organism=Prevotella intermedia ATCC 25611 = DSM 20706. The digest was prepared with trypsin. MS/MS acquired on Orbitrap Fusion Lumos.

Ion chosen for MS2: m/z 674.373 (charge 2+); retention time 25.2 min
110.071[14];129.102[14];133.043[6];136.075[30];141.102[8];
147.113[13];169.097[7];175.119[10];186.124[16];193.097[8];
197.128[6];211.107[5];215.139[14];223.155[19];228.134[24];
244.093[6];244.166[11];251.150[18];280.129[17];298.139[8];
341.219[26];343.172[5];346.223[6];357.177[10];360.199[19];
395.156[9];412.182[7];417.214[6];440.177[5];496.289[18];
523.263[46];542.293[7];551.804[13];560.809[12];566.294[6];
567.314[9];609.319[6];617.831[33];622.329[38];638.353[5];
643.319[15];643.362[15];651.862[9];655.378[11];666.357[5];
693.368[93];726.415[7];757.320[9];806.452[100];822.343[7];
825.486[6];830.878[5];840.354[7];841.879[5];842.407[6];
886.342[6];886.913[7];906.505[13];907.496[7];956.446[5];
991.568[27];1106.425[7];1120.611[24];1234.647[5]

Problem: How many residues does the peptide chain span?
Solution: The peptide is 12 residues long.

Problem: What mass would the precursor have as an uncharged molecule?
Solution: It is 1346.731 Da, since (m/z − 1.00728) × 2 gives that value.

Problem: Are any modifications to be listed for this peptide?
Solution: Yes, the following: carbamidomethylation on K4.

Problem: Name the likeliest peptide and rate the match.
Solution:
1. INEK(+57.02)LAVYGGAR [90%]

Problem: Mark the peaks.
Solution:
Y immonium: 136.075
y1: 175.119
b2-NH3: 211.107
b2: 228.134
internal-NE: 244.093
y4-NH3: 343.172
b3: 357.177
y4: 360.199
y9^2+: 496.289
y5: 523.263
b4: 542.293
b10^2+: 551.804
y10^2+: 560.809
y11-NH3^2+: 609.319
y11^2+: 617.831
y6: 622.329
b5-NH3: 638.353
b5: 655.378
y7: 693.368
b6: 726.415
y8: 806.452
b7: 825.486
y9: 991.568
y10: 1120.611
y11: 1234.647